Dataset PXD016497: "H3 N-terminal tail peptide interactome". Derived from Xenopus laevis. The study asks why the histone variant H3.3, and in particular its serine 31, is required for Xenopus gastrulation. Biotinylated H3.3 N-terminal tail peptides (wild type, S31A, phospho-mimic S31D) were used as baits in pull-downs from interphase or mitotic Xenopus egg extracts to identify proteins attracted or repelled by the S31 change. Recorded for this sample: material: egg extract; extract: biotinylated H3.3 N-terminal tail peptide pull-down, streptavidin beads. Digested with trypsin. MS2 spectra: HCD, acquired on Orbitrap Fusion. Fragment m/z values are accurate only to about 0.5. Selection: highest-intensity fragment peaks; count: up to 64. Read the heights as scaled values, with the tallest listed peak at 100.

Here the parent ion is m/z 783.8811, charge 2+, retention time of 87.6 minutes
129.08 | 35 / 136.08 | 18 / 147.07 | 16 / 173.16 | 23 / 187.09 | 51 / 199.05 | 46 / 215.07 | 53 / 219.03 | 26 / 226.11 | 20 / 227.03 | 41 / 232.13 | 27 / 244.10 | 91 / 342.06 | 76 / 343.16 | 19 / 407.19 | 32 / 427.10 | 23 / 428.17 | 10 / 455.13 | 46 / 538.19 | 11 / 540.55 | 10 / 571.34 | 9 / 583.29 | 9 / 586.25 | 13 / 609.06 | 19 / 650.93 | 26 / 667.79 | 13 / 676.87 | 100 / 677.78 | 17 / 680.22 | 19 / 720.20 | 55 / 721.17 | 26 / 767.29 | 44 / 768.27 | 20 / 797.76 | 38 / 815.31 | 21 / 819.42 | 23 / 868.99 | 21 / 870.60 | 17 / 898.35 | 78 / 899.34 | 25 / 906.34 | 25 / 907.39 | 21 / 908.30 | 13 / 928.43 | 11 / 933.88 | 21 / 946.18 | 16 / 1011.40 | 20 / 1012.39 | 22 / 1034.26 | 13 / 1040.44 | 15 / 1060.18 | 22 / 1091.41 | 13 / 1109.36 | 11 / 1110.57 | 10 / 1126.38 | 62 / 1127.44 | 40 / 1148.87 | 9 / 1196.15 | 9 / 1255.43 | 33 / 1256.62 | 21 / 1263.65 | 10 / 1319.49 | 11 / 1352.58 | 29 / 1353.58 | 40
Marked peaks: {"129.08": "y1-18", "136.08": "imm(Y)", "147.07": "y1", "187.09": "a2", "215.07": "b2", "226.11": "y2-18", "227.03": "y2-17", "244.10": "y2", "407.19": "y3", "538.19": "y4 or b5-18", "676.87": "y12^2", "680.22": "y6", "767.29": "y7", "768.27": "y7 M+1", "898.35": "y8", "899.34": "y8 M+1", "1011.40": "y9", "1126.38": "y10", "1127.44": "y10 M+1", "1255.43": "y11", "1256.62": "y11 M+1", "1352.58": "y12"}
Shortlist:
- ITPEDIMSAAMYPK [99%]
Theoretical neutral mass: 1565.7470 Da; Error: +0.4 ppm; Explained intensity: 49%; Bonds covered: 10 of 13; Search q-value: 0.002; Neutral mass: 1565.748 Da; Peptide ends: one end was not made by the enzyme; Residues whose order the peaks leave open: I1-T2, A9-M11